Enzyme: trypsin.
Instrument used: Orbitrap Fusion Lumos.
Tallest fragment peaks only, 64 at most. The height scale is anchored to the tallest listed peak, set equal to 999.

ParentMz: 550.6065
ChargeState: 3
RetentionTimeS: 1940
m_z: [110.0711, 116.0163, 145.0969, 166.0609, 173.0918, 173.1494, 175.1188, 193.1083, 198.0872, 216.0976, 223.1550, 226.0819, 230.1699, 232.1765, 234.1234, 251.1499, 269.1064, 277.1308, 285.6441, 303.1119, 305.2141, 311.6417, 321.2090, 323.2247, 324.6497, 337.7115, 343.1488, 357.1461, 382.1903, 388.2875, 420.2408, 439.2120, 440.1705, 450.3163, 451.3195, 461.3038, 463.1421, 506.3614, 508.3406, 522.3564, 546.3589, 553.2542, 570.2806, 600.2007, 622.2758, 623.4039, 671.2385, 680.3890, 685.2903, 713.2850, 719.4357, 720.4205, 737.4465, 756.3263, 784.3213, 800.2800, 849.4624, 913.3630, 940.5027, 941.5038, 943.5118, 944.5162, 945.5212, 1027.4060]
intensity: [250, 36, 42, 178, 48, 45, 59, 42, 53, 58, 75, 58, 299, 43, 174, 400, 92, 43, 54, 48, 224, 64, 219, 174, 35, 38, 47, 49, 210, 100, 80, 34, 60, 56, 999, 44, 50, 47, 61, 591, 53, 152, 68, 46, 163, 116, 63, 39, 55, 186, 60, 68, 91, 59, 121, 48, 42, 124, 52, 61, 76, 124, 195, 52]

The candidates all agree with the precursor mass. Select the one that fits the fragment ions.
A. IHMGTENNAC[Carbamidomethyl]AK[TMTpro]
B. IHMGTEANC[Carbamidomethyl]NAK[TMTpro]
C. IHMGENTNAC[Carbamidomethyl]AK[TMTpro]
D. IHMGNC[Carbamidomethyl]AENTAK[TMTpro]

D fits best.

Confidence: confident
Marked peaks: 110.0711: imm H, 145.0969: int. TA-CO, 173.0918: int. TA, 198.0872: int. NT-H2O, 216.0976: int. NT, 223.1550: a2, 251.1499: b2, 269.1064: int. HM, 277.1308: b5++, 303.1119: int. MGN, 305.2141: tag ion, 357.1461: b6++, 382.1903: b3, 439.2120: b4, 440.1705: int. HMGN, 451.3195: y1, 463.1421: int. MGNC[Carbamidomethyl], 522.3564: y2, 553.2542: b5, 623.4039: y3, 685.2903: a6, 713.2850: b6, 719.4357: y4-H2O, 720.4205: y4-NH3, 737.4465: y4, 756.3263: a7, 784.3213: b7, 849.4624: y5-NH3, 913.3630: b8, 1027.4060: b9